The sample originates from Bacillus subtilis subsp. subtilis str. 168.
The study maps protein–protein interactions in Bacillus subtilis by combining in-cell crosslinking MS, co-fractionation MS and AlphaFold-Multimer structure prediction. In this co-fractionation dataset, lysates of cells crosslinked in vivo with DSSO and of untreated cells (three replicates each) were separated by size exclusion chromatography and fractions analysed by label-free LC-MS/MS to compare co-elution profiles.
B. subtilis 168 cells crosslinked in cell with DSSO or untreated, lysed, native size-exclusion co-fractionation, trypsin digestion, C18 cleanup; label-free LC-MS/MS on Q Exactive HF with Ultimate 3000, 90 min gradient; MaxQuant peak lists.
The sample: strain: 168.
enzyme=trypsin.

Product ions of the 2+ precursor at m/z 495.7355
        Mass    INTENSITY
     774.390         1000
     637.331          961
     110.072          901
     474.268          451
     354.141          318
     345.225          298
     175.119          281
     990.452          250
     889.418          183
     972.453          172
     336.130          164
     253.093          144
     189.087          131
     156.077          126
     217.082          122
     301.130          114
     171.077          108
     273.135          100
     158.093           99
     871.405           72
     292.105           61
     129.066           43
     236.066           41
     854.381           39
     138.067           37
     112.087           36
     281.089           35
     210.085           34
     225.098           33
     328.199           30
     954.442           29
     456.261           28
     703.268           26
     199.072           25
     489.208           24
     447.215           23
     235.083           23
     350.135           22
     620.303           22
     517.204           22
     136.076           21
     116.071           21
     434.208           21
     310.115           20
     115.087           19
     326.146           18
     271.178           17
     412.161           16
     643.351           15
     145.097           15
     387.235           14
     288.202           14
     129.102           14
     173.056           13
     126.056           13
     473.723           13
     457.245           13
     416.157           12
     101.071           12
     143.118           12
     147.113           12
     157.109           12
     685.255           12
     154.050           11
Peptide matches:
1. TDHYEGLR (confidence 99%)
Mods: none | Chemical formula: C42H63N13O15 | Precursor mass error: -0.2 ppm | Share of listed intensity explained: 82% | Backbone bonds with an ion: 7 of 7
Assignments: 110.07 H immonium, 112.09 R-17 immonium, 136.08 Y immonium, 157.11 y_1-18, 158.09 y_1-17, 175.12 y_1, 189.09 a_2, 199.07 b_2-18, 217.08 b_2, 225.10 int. DH-28, 253.09 int. DH, 271.18 y_2-17, 273.14 int. HY-28, 288.20 y_2, 301.13 int. HY, 326.15 a_3, 328.20 y_3-17, 336.13 b_3-18, 345.23 y_3, 350.14 int. YEG, 354.14 b_3, 416.16 int. DHY, 456.26 y_4-18, 457.25 y_4-17, 474.27 y_4, 489.21 a_4, 517.20 b_4, 620.30 y_5-17, 637.33 y_5, 685.26 b_6-18, 703.27 b_6, 774.39 y_6, 871.41 y_7-18, 889.42 y_7